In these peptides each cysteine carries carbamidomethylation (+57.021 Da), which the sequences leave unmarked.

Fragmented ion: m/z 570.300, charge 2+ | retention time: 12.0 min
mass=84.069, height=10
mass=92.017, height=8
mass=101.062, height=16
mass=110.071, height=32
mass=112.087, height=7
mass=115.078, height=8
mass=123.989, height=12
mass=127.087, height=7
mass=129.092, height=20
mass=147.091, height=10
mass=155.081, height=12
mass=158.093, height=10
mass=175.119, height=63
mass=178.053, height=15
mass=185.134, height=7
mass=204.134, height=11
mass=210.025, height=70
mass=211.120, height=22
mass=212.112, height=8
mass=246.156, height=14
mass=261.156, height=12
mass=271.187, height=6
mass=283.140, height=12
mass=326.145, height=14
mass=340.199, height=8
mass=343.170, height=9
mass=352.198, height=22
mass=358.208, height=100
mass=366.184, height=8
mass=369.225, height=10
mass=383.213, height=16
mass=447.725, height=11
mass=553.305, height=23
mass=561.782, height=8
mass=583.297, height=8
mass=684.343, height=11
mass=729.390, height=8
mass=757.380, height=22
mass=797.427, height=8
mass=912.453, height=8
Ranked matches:
1) ARDLTAEHAR (confidence 0.99)
Modifications: none
Molecular formula: C46H78N18O16
Calculated monoisotopic mass: 1138.5843 Da
Intensity explained: 41%
Cleavages seen: 7 of 9
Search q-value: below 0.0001
Measured neutral mass: 1138.585 Da
Stretches of unproven order: A1-R2, A6-E7
Fragment assignments:
175.119: y1
246.156: y2
383.213: y3
583.297: y5
684.343: y6
797.427: y7
912.453: y8
343.170: b3
757.380: b7
447.725: b8(2+)
158.093: y1-NH3
366.184: y3-NH3
211.120: b2-NH3
326.145: b3-NH3
729.390: a7
561.782: p-NH3(2+)
110.071: imm(H)
112.087: imm(R-NH3)

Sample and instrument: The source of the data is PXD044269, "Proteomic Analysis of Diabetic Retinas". The sample originates from Mus musculus. Retina lysates in T-PER, SDS-PAGE with lanes cut into 3 fractions, in-gel trypsin digestion; nano-LC on a C18 column coupled to a Q Exactive HF-X, top-18 data-dependent MS2. Recorded for this sample: strain: C57BL/6J; material: retina; extract: global proteome (no glycan enrichment). Digestion: trypsin.